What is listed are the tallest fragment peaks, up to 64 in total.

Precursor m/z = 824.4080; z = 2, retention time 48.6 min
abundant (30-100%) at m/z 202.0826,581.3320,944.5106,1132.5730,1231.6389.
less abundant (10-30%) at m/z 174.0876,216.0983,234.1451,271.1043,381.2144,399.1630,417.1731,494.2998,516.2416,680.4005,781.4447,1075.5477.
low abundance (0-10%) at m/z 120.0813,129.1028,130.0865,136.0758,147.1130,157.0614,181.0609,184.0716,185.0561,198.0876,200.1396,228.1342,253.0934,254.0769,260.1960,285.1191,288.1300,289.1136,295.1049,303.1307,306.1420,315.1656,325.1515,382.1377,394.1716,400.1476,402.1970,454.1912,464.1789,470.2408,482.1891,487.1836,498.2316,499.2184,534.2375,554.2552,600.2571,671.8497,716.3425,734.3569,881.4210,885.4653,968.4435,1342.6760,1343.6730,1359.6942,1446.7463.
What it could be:
* NSSQVGMYTVSLFSK, probability 99%
Molecular formula: C72H114N18O24S | Explained intensity: 84% | Backbone bonds with an ion: 13 of 14 | Precursor neutral mass: 1646.801 Da
Explained peaks: 147.11 (y1+), 234.15 (y2+), 381.21 (y3+), 494.30 (y4+), 581.33 (y5+), 680.40 (y6+), 781.44 (y7+), 944.51 (y8+), 1075.55 (y9+), 1132.57 (y10+), 1231.64 (y11+), 1359.69 (y12+), 1446.75 (y13+), 202.08 (b2+), 289.11 (b3+), 417.17 (b4+), 516.24 (b5+), 129.10 (y1-H2O+), 130.09 (y1-NH3+), 1342.68 (y12-NH3+), 184.07 (b2-H2O+), 185.06 (b2-NH3+), 271.10 (b3-H2O+), 399.16 (b4-H2O+), 400.15 (b4-NH3+), 498.23 (b5-H2O+), 499.22 (b5-NH3+), 174.09 (a2+), 198.09 (SQ-H2O internal), 200.14 (QV-CO internal), 216.10 (SQ internal), 228.13 (QV internal), 285.12 (SSQ-H2O internal), 303.13 (SSQ internal), 315.17 (SQV internal), 402.20 (SSQV internal), 120.08 (immonium F), 136.08 (immonium Y), 1343.67 (y12-NH3+ iso1)

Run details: Taxonomy: Homo sapiens. Protease used: trypsin. Fragmented by HCD.